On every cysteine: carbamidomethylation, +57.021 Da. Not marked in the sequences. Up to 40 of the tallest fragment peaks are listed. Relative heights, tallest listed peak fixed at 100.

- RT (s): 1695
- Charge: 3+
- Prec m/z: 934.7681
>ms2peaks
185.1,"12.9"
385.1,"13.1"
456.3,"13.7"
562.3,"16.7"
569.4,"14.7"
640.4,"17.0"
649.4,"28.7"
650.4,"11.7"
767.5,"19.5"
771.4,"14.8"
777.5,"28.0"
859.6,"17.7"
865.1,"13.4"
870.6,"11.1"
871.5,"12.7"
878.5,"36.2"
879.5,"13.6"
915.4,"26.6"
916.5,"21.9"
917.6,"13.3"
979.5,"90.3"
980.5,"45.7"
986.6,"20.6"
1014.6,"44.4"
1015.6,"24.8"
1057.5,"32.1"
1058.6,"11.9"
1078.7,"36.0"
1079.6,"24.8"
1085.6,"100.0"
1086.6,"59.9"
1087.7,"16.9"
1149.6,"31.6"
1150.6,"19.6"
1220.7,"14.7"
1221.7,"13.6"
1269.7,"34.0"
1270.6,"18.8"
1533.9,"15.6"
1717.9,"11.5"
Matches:
1. RNQQEDSGVAPSPSEAAVTTQSGGEGSR | 99%
Modified residues: none
Intensity explained: 80%
Bonds covered: 13 of 27
Source protein: Uncharacterized protein (TGME49_225690, S8G5U5)
Order taken from the database: R1-D6, S7-G8, P11-S12, P13-E15, G23-R28
Explained peaks: y6 at 562.3, y7 at 649.4, y7 isotope at 650.4, y16++ at 767.5, b6 at 771.4, y8 at 777.5, y18++ at 859.6, y9 at 878.5, y9 isotope at 879.5, b8 at 915.4, y10 at 979.5, y10 isotope at 980.5, a9 at 986.6, b9 at 1014.6, b9 isotope at 1015.6, y11 at 1078.7, y11 isotope at 1079.6, b10 at 1085.6, b10 isotope at 1086.6, y12 at 1149.6, y12 isotope at 1150.6, y13 at 1220.7, y13 isotope at 1221.7, b12 at 1269.7, b12 isotope at 1270.6, y16 at 1533.9, y18 at 1717.9

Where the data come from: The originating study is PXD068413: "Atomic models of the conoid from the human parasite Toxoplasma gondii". Organism of origin: Toxoplasma gondii. For digestion, trypsin was used. MS used: Orbitrap Eclipse. Fragments were measured at unit resolution, so match them within 0.5 m/z.